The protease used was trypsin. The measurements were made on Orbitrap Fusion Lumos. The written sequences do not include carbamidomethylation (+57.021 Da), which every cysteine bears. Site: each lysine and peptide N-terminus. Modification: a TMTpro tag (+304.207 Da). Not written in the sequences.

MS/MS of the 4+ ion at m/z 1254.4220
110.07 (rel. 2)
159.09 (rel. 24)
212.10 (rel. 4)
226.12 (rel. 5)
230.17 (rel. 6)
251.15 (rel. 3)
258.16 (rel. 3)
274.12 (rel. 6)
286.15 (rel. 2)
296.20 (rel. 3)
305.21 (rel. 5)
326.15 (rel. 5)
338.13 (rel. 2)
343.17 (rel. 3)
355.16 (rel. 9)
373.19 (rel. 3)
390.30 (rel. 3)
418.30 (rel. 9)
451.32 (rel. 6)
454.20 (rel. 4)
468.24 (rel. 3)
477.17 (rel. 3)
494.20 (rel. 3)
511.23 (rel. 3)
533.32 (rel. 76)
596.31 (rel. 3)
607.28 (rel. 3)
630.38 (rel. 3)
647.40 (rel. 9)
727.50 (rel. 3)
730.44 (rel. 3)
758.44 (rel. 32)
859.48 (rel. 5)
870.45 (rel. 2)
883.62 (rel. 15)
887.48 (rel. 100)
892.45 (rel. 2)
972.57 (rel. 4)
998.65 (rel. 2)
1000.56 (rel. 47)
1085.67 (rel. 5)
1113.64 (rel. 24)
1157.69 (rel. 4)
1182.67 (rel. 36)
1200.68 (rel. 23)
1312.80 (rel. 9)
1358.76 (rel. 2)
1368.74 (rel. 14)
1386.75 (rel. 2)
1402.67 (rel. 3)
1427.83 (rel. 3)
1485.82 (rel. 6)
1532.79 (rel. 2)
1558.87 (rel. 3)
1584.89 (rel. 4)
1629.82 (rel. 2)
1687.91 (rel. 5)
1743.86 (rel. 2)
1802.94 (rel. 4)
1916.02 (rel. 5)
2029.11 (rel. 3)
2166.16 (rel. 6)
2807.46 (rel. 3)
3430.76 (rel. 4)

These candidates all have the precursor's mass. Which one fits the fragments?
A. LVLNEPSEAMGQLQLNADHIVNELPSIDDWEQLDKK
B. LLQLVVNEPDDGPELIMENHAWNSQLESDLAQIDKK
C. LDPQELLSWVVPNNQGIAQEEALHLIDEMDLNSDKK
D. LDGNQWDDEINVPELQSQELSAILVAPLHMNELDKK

Answer: C
Matched b and y ions per candidate: 4 for A, 4 for B, 25 for C and 5 for D.

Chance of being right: 0.99
Assignments: [(887.48, "b5"), (533.32, "b2"), (1000.56, "b6"), (1182.67, "b8-H2O"), (758.44, "b4"), (159.09, "immonium W"), (1113.64, "b7"), (1200.68, "b8"), (883.62, "y2"), (418.30, "b1"), (1312.80, "y6"), (355.16, "int PQE"), (451.32, "y1"), (274.12, "int SW"), (1485.82, "b10"), (2166.16, "y13"), (226.12, "int PQ"), (326.15, "int PNN"), (305.21, "tag ion"), (1916.02, "y11"), (859.48, "a5"), (1085.67, "y4"), (1687.91, "y9"), (1802.94, "y10"), (454.20, "int PNNQ"), (3430.76, "y25"), (1584.89, "b11"), (972.57, "a6"), (212.10, "int PN"), (1427.83, "y7"), (296.20, "int VVP"), (2807.46, "y19"), (630.38, "b3"), (1558.87, "y8"), (251.15, "int LH"), (468.24, "int PQEL"), (258.16, "int WV-CO"), (511.23, "int PNNQG"), (730.44, "a4"), (390.30, "a1"), (2029.11, "y12"), (373.19, "int SWV"), (870.45, "b5-NH3"), (286.15, "int WV"), (1386.75, "b9"), (1358.76, "a9"), (998.65, "y3"), (110.07, "immonium H")]